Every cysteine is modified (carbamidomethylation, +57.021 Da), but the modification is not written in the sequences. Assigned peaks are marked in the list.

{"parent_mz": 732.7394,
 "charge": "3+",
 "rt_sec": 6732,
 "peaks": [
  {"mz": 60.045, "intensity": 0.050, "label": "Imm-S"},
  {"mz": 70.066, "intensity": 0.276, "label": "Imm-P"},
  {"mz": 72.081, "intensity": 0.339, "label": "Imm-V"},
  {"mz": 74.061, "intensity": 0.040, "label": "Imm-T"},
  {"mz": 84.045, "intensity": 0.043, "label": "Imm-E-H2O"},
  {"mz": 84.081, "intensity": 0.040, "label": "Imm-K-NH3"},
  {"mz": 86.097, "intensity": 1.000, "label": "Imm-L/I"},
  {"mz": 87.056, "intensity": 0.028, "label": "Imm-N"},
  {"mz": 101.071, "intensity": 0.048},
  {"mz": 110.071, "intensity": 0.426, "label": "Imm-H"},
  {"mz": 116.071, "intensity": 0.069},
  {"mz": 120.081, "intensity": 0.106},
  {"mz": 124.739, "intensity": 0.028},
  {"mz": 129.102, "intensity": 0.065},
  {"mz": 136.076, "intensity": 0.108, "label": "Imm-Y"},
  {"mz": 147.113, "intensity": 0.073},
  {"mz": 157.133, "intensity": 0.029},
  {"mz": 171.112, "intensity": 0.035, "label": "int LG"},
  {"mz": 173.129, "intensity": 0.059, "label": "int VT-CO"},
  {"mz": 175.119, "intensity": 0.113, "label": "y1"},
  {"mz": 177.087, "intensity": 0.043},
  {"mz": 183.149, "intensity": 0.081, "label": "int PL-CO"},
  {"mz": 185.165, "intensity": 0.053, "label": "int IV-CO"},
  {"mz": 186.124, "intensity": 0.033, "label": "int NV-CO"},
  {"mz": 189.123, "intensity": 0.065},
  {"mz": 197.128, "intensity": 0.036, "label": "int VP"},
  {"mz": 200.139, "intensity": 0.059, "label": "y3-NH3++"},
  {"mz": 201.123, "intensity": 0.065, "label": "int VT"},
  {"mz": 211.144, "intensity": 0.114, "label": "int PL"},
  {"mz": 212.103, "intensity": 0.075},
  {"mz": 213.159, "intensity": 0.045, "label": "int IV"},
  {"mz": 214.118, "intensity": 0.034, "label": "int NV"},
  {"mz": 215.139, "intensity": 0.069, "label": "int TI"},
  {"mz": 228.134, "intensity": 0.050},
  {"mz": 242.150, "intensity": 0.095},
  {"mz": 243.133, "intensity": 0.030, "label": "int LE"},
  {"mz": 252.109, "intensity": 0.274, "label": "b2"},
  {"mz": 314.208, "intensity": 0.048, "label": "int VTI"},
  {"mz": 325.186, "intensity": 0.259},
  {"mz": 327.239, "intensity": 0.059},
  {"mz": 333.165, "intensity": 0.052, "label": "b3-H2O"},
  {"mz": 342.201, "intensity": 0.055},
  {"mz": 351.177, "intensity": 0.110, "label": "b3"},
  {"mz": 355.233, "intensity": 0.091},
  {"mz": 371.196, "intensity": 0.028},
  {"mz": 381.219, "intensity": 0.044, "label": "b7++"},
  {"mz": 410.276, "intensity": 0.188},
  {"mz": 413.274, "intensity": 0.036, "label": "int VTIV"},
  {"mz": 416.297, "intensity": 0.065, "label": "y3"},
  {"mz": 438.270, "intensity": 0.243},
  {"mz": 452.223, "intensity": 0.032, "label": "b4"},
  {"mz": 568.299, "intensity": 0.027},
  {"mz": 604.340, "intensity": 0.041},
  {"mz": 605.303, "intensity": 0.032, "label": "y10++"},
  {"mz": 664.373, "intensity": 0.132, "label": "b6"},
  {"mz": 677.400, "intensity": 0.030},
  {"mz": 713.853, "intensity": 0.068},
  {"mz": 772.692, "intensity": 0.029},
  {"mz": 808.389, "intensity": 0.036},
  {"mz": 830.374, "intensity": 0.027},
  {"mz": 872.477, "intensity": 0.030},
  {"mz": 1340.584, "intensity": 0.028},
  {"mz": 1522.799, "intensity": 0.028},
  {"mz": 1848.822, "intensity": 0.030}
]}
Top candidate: HNVTIVPLLGSLEEYDKLR
Confidence: highly likely, 90%
Alternatives: none
PTMs: none | Precursor error: +0.6 ppm | Matched intensity: 66% | Backbone bonds with an ion: 8 of 18 | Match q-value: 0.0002 | Protein match: NAD dependent epimerase/dehydratase (CNAG_02673, J9VN50) | Species: Cryptococcus neoformans | Order taken from the database: H1-N2, I5-V6, G10-D16, K17-L18

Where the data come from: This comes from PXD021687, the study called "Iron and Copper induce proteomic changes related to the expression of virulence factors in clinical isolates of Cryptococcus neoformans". This one is from Cryptococcus neoformans VNI. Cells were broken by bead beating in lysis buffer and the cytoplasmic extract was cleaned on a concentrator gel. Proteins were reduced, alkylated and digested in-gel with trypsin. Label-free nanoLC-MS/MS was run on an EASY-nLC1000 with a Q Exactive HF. Conditions of this sample: strain: clinical isolate 2807 (VNI); material: cytoplasmic protein extract of yeast cells; medium: minimal medium. Protein digestion was performed with trypsin. Spectrometer: Q Exactive HF.